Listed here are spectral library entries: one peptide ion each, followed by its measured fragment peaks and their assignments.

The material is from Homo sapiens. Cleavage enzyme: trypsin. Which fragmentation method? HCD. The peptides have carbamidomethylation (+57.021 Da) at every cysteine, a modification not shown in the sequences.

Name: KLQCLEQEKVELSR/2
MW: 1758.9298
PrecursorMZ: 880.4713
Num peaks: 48
129.103 51
145.096 7
165.244 6
173.092 12
175.119 24 y1
226.116 9
262.152 8 y2
302.371 53
344.147 6
370.246 11 b3
373.218 6
375.233 12 y3
482.784 9
504.279 34 y4
514.258 7
583.320 8
603.348 13 y5
613.317 15
613.643 14
613.984 15
643.355 28 b5
651.856 79
668.858 66
731.437 11 y6
750.871 10 y12-18^2
751.374 35 y12-17^2
751.859 12
758.453 10
759.355 8
759.888 66 y12^2
815.401 8
816.426 55 y13^2
831.895 8
834.975 9
860.460 10
862.429 11
862.947 9
870.934 10
871.466 57 precursor-18^2
871.962 100 precursor-17^2
988.537 30 y8
1117.588 31 y9
1176.625 8
1230.657 11 y10
1302.704 45
1303.687 22
1390.702 49 y11
1518.766 9 y12
Est. probability: 0.99

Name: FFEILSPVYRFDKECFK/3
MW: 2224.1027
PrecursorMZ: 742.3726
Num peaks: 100
101.072 7
102.056 14 imm E
110.072 8
120.081 96 imm F
129.102 54 y1-18
130.065 5
130.086 4 y1-17
136.076 42 imm Y
147.113 16 y1
157.134 13
159.091 5
171.112 7
173.129 6 internal-LS-28
175.119 16
179.853 4
185.129 22
185.165 6
187.144 7
197.129 5 internal-PV
199.180 18 internal-IL-28
201.123 16 internal-LS
213.160 6
215.139 15 internal-EI-28
226.116 4
227.176 4 internal-IL
229.117 7
243.134 8 internal-EI
244.094 5
250.049 4
261.157 4
267.119 5
267.149 77 a2
272.170 4
277.118 15 internal-FE
295.144 39 b2
302.378 27
424.187 33 b3
454.211 7 y3
477.215 4
537.271 8 b4
544.227 4
560.301 5
604.321 5
612.339 4
615.330 5
623.839 6
636.348 27
636.859 6
673.368 5
705.362 5
706.361 5
710.857 4
711.356 6 y5
718.366 4
719.365 5 b6-18
724.372 6
728.385 6
730.662 5
731.362 5
733.370 17
734.383 4
735.364 4
735.695 7
737.401 5
737.890 8
738.394 14
744.874 28 y11^2
745.393 7
760.403 5
767.375 5
771.398 16
779.888 6
788.385 60 y12^2
798.417 5
804.710 7
809.414 7
814.916 29
815.406 9
827.406 6
830.430 9
835.929 6 y13-18^2
836.407 6 y13-17^2
837.424 7
844.926 89 y13^2
871.452 19
871.941 7
883.441 6
901.475 67 y14^2
906.455 6
906.976 22
918.457 5
943.990 6
956.982 18 y15-18^2
965.993 100 y15^2
971.488 23
1021.027 16
1039.520 25 y16^2
2247.224 6
2255.537 18
2263.373 6
Est. probability: 0.99

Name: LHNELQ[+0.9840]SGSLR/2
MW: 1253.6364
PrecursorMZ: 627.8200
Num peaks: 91
120.081 7
129.102 9
130.086 4
136.076 3
138.066 2
147.113 5
157.097 6
158.092 1 y1-17
166.061 19
171.076 1
175.119 11 y1
178.134 6
187.144 2
201.123 2 internal-SL
204.134 3
207.160 1
215.139 3
216.098 1 internal-NE-28
219.150 6
223.155 17 a2
234.100 1
234.123 20
235.121 3
244.093 2 internal-NE
247.144 2
249.098 2
250.167 2
251.150 61 b2
252.110 6 internal-HN
253.092 3
256.165 17
267.109 2
271.176 1 y2-17
276.133 1
283.177 3
288.202 2 y2
301.187 38
317.181 2
327.203 4
347.182 3 b3-18
348.167 2 b3-17
357.176 2 internal-NEL
365.192 8 b3
366.181 2
372.223 6
381.152 2 internal-HNE
409.146 1
432.259 4 y4
446.224 1
466.238 2 a4
471.292 3
477.209 1 b4-17
494.233 4 b4
496.251 2
519.288 16 y5
520.299 3
562.277 3 y10-18^2
562.773 6 y10-17^2
567.763 2
571.283 40 y10^2
576.292 2
576.769 3
583.280 2
584.376 4
607.323 2 b5
610.303 9
618.823 4 precursor-18^2
619.321 6 precursor-18^2+i
619.814 3
647.345 2
648.332 13 y6
662.326 1
680.335 13
731.811 2
743.418 2
760.427 2
761.416 23 y7
781.331 2
814.391 1
816.362 3
827.386 1
845.867 1
872.445 3 y8-18
880.469 6
889.462 4
890.458 20 y8
986.480 4 y9-18
987.476 12 y9-17
991.489 3
1004.500 100 y9
1015.474 3
Est. probability: 0.90

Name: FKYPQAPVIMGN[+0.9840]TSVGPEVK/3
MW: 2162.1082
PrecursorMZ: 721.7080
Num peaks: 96
114.044 8
115.086 14
118.252 9
118.362 9
120.081 46 imm F
129.102 100 y1-18
130.086 15 y1-17
133.313 9
135.074 8
136.076 51 imm Y
136.200 8
139.110 8
140.241 10
140.489 8
147.113 38 y1
147.959 8
149.387 8
159.112 16
169.097 18
169.134 74
174.323 9
175.118 20
178.927 9
185.513 8
192.192 8
197.129 41
217.137 24
226.119 29
227.102 18
230.403 8
234.312 9
245.132 9
246.181 36 y2
261.471 8
263.054 8
263.088 15
268.030 9
276.170 23 b2
284.124 38 internal-GPE
297.156 35 internal-PQA
343.232 9
355.197 17
383.192 18 internal-VGPE
389.182 10 internal-YPQ
413.404 9
434.079 9
439.234 21 b3
460.220 22 internal-YPQA
472.279 24 y4
493.277 25 internal-PQAPV
499.749 8
513.402 10
529.297 87 y5
536.289 9 b4
606.359 10 internal-PQAPVI
616.313 19
626.840 11
628.367 28 y6
653.123 10
672.264 9
711.408 10
715.397 38 y7
727.658 10
728.374 10
735.384 29 b6
785.495 10
812.427 34
816.442 38 y8
830.414 11
841.673 10
858.996 10
892.510 9
917.460 10
919.461 10
925.512 17
931.509 53 b8
933.046 9
940.193 9
988.495 96 y10
990.043 10
1044.594 21 b9
1045.594 23 b9+i
1048.424 11
1091.231 15
1101.137 10
1119.535 40 y11
1149.401 10
1170.909 10
1218.999 10
1263.153 10
1276.821 14
1843.342 16
1860.715 9
1923.645 10
1979.406 10
1990.485 11
Est. probability: 0.99